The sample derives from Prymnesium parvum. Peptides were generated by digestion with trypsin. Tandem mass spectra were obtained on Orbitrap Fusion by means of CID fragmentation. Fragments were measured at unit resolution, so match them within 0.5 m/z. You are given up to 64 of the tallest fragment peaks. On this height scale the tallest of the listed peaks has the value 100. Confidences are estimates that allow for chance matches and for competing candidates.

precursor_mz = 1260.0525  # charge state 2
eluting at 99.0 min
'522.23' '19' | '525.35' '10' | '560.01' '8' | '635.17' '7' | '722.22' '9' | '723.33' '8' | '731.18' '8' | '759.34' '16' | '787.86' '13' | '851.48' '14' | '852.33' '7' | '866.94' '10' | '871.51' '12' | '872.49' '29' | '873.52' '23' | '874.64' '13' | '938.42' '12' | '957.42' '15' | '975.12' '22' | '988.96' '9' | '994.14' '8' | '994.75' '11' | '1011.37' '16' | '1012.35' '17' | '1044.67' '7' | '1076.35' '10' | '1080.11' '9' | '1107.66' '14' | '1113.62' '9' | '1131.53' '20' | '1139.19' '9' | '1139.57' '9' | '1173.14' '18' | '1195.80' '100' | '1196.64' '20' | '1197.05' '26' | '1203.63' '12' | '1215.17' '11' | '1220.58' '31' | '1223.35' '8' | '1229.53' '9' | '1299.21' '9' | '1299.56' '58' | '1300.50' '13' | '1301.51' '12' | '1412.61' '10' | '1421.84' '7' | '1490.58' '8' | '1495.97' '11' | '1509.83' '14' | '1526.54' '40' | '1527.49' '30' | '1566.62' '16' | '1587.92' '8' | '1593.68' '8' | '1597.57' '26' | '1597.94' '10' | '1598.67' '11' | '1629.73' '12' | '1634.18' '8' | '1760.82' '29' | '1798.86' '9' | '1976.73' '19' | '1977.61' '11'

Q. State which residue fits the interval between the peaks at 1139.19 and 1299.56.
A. The residue matching the gap of 160.37 is cysteine (C) with carbamidomethylation, residue mass 160.03.

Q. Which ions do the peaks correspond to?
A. 522.23 = y4 | 635.17 = y5 | 722.22 = y6 | 851.48 = y7 | 1011.37 = y8 | 1139.19 = y9 | 1299.56 = y10 | 1412.61 = y11 | 1526.54 = y12 | 1597.57 = y13 | 1760.82 = y14 | 938.42 = y15^2+ | 1976.73 = y16 | 988.96 = y16^2+ | 1131.53 = y19^2+ | 759.34 = b8 | 1107.66 = b11 | 1220.58 = b12 | 525.35 = b6-H2O | 1203.63 = b12-NH3 | 1490.58 = b14-H2O | 731.18 = a8 | 852.33 = y7 isotope | 1300.50 = y10 isotope | 1527.49 = y12 isotope | 1977.61 = y16 isotope

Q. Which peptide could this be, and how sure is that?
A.
1) SGILTATDYANLC[+57.0215]QC[+57.0215]ESIEDMK (confident, 99%)

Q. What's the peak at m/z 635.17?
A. The ion observed at m/z 635.17 is y5. It represents the last 5 residues (IEDMK), charge 1+.